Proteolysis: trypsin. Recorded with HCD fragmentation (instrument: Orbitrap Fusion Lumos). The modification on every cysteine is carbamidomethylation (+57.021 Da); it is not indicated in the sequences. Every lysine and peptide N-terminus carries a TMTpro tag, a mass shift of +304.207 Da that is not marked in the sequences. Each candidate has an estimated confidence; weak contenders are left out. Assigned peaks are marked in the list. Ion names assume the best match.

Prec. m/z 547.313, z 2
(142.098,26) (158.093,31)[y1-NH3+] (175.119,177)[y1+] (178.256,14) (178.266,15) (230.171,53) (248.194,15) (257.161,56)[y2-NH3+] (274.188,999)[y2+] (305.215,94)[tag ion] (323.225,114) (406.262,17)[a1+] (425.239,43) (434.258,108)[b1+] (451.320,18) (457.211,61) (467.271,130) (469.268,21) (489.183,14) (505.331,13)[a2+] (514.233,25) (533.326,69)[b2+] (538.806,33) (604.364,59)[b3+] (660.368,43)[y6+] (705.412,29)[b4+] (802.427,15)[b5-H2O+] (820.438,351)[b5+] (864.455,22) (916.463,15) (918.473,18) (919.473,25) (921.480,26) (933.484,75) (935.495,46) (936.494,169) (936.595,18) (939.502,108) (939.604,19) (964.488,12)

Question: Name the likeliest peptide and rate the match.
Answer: EVATDVR
Confidence in the match: near certain, 99%